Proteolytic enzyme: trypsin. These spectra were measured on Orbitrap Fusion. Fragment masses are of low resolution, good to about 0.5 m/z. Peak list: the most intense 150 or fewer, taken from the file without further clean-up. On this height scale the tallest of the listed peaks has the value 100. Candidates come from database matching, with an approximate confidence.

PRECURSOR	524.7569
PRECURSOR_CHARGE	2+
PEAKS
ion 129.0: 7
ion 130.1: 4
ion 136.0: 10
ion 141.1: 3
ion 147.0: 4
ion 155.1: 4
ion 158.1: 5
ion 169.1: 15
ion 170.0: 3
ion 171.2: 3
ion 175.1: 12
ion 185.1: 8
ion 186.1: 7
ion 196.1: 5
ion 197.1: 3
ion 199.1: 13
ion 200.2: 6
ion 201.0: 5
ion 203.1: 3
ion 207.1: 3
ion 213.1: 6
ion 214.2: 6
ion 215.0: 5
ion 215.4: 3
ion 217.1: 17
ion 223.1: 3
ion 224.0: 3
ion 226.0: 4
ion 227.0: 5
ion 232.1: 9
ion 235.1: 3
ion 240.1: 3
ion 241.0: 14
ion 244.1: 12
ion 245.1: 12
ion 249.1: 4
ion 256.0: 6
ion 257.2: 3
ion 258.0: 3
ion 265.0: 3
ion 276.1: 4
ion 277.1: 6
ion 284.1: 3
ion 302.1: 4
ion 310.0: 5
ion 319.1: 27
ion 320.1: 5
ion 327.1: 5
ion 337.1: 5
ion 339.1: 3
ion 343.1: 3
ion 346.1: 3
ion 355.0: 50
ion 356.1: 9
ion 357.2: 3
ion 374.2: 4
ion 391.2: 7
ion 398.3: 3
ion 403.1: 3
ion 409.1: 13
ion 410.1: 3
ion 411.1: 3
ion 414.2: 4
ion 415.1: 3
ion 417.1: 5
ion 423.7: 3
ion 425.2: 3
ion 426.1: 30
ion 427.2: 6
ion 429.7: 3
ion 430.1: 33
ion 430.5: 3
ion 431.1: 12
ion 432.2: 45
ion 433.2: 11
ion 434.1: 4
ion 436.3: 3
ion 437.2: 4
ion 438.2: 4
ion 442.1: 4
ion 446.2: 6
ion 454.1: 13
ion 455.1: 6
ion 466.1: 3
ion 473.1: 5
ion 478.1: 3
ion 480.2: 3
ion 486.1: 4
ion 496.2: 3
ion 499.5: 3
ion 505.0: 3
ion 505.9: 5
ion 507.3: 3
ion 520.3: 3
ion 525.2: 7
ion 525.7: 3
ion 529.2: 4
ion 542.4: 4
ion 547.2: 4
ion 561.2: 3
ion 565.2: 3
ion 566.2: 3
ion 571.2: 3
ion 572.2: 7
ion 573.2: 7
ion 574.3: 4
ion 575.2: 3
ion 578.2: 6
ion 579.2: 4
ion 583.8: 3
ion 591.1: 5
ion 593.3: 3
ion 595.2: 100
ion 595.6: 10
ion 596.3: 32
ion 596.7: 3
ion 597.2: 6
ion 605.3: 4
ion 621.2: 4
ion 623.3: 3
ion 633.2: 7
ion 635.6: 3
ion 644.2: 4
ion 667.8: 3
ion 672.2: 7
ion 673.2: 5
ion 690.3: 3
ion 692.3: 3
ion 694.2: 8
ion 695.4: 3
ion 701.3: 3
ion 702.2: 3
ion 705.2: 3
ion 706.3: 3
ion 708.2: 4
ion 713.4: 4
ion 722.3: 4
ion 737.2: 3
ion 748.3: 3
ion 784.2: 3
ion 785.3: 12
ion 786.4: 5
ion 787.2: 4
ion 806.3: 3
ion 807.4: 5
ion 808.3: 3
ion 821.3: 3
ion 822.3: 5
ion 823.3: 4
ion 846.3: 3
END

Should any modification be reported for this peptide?
Yes, the peptide bears cyclisation to pyroglutamate on the N-terminus.

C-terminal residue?
R, arginine.

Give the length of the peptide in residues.
The peptide is 9 residues long.

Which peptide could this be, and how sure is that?
[Gln->pyro-Glu]-QENVYLSGR (0.99)

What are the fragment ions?
136.0 Y immonium, 175.1 y1+, 217.1 y4++, 232.1 y2+, 241.0 b2+, 319.1 y3+, 327.1 a3+, 355.0 b3+, 356.1 b3+ 13C, 426.1 a4+, 432.2 y4+, 433.2 y4+ 13C, 454.1 b4+, 595.2 y5+

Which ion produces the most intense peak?
The peak at m/z 595.2 belongs to y5+, i.e. the last 5 residues (YLSGR), charge 1+.

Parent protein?
Large ribosomal subunit protein uL4 (rplD, Q110A8), residues 162 to 170.

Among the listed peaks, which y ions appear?
y1, y2, y3, y4 and y5.

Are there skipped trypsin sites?
No missed cleavages.